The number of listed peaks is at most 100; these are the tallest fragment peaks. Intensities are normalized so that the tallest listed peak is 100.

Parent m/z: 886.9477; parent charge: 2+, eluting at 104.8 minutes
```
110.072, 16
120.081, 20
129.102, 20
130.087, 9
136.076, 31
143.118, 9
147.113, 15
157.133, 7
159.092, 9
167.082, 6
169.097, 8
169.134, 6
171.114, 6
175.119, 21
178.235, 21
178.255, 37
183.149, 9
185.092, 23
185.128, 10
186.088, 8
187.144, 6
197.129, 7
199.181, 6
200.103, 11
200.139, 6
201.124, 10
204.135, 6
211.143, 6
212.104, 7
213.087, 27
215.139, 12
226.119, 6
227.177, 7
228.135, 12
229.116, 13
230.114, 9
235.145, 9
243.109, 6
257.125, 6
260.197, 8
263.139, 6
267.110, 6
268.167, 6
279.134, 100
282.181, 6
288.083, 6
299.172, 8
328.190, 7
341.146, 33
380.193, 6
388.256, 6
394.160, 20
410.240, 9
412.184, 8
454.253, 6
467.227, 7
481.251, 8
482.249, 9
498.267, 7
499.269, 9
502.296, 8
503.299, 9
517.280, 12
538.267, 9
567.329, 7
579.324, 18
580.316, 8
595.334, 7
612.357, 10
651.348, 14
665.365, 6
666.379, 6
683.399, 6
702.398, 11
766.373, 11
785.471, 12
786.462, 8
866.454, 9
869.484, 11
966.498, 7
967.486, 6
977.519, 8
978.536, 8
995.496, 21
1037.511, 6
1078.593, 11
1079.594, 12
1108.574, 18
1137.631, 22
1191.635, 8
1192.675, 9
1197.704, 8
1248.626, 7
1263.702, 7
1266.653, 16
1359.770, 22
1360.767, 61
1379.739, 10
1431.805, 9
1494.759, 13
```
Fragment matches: 279.134 is y2 +PY, 394.160 is y3 +D, 866.454 is b8, 995.496 is b9 +E, 1108.574 is b10 +I, 1266.653 is b12 +TG, 1379.739 is b13 +I, 1494.759 is b14 +D, 1248.626 is b12-H2O, 380.193 is internal-IHE, 467.227 is internal-SIHE, 110.072 is Imm-H, 136.076 is Imm-Y, 159.092 is Imm-W
Possible peptides:
  GWTIASIHEITGIDPY, probability 0.70

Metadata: The material is from Moorella thermoacetica ATCC 39073. Experimental condition: strain: ATCC 39073. Digestion enzyme: trypsin. Spectra were acquired by HCD fragmentation; the instrument was Orbitrap Fusion Lumos.